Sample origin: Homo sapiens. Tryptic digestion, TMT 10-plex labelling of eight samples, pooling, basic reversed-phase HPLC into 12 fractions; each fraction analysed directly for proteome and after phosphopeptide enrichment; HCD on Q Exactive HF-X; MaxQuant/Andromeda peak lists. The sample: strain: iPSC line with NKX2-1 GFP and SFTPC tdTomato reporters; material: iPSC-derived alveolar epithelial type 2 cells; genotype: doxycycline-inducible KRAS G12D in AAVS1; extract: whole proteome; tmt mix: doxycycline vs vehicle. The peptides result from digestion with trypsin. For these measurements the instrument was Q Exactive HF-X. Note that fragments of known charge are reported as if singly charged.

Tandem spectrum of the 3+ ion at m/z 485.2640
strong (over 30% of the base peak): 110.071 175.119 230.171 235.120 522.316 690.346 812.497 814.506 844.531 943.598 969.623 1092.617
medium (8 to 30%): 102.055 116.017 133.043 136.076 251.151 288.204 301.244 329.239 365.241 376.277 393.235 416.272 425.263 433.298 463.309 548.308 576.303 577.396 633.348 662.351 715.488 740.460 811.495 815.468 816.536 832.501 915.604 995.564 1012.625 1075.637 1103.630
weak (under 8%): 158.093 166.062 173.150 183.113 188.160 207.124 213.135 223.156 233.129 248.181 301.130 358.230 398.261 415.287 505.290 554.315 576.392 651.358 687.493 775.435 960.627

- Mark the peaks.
  175.119 (y1 +R); 288.204 (y2 +L); 425.263 (y3 +H); 213.135 (y3^2+); 522.316 (y4 +P); 651.358 (y5 +E); 329.239 (b1 +(+229.16)-V); 416.272 (b2 +S); 576.303 (b3 +C(+57.02)); 690.346 (b4 +N); 158.093 (y1-NH3); 505.290 (y4-NH3); 633.348 (y5-H2O); 398.261 (b2-H2O); 301.244 (a1); 548.308 (a3); 662.351 (a4); 102.055 (imm E); 110.071 (imm H); 133.043 (imm C(cam)); 230.171 (tag ion)

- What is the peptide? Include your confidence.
  #1 (+229.16)-VSC(+57.02)NLEPHLR: high, 99%

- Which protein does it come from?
  U2 small nuclear ribonucleoprotein auxiliary factor 35 kDa subunit-related protein 1 (ZRSR2P1, Q15695), residues 263 to 272; it is shared, with other genes numbering 1.

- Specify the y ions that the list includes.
  y1, y2, y3, y4 and y5.

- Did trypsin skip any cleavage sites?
  Missed cleavages: none.